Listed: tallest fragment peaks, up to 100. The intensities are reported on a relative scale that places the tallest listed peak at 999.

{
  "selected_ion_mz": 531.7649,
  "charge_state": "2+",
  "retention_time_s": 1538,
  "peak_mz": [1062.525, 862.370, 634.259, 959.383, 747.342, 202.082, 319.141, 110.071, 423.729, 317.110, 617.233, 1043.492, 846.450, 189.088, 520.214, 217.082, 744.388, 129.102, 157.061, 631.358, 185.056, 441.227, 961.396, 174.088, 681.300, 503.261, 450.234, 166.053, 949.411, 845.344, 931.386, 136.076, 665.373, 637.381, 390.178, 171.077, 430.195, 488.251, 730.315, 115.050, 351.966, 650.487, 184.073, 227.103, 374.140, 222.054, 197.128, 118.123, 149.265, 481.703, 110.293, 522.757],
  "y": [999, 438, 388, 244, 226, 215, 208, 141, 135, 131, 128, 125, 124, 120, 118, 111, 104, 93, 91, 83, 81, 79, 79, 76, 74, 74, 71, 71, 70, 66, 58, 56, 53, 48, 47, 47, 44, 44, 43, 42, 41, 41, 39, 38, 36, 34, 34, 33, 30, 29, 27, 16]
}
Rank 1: SESQKLAHY
Match probability: 0.99
Modifications: none
Monoisotopic mass: 1061.5142 Da
Precursor error: +1.0 ppm
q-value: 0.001
Protein: Zinc finger protein 346 (ZNF346, Q9UL40)
Residues whose order the peaks leave open: S3-Q4
Annotated peaks:
ion	m/z
H immonium	110.071
Y immonium	136.076
a2	189.088
b2	217.082
y2	319.141
y3	390.178
y7 2+	423.729
b8 2+	441.227
y8 2+	488.251
y4	503.261
p-H2O 2+	522.757
y5	631.358
b7	744.388
y7	846.450
p	1062.525
Another precursor seems to contribute: NSDINSNHY, charge 2, m/z 532.23; its peaks: b2 202.082, b3 317.110, b4 430.195, y4 520.214, y5 634.259, y6 747.342, y7 862.370

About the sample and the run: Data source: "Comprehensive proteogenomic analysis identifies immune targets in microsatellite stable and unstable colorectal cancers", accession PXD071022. Sampled organism(s): Homo sapiens. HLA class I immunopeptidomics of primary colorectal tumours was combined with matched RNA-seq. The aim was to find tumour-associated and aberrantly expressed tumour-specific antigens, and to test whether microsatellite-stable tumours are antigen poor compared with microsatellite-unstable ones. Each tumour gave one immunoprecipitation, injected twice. Sample conditions: material: primary tumor tissue (rectum); clinical group: rectum adenocarcinoma; extract: HLA class I peptides (W6/32 immunoprecipitation). These are peptides measured without any protease digest. MS used: Orbitrap Ascend.